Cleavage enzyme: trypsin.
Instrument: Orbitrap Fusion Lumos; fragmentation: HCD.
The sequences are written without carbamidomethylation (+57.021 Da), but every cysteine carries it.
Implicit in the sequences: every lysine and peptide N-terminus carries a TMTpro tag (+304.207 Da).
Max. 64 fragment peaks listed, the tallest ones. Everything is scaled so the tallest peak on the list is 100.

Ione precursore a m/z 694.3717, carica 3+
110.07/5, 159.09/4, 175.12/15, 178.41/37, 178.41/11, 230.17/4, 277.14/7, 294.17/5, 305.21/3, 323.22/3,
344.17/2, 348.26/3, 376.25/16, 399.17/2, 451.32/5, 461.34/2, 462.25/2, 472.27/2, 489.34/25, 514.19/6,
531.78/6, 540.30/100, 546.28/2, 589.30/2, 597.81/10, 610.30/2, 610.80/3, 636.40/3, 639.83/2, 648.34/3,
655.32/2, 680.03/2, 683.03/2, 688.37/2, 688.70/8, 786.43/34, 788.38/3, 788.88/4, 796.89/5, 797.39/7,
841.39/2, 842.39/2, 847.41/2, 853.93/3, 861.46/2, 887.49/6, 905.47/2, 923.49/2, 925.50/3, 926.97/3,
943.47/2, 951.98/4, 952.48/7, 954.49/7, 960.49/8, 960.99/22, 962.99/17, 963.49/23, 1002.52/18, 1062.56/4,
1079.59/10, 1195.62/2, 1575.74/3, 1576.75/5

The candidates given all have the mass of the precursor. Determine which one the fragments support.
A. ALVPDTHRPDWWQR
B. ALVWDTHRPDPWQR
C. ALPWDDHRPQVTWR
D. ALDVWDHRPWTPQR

Choice C (ALPWDDHRPQVTWR). Tally of matched b and y ions: 4 for A, 6 for B, 13 for C and 4 for D.

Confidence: confident, 99%
Fragment ions:
  175.12 y1
  462.25 y3
  786.43 y6
  1079.59 y8
  540.30 y8^2
  597.81 y9^2
  655.32 y10^2
  796.89 y12^2
  376.25 b1
  489.34 b2
  887.49 b5
  1002.52 b6
  648.34 b8^2
  344.17 y2-17
  925.50 y7-17
  1062.56 y8-17
  531.78 y8-17^2
  589.30 y9-17^2
  1575.74 y12-17
  788.38 y12-17^2
  639.83 b8-17^2
  348.26 a1
  461.34 a2
  688.37 precursor-18^3
  688.70 precursor-17^3
  294.17 internal HR
  399.17 internal PWD
  514.19 internal PWDD
  110.07 imm(H)
  159.09 imm(W)
  305.21 cleaved tag
  788.88 y12-17^2 M+1
  797.39 y12^2 M+1
  1576.75 y12-17 M+1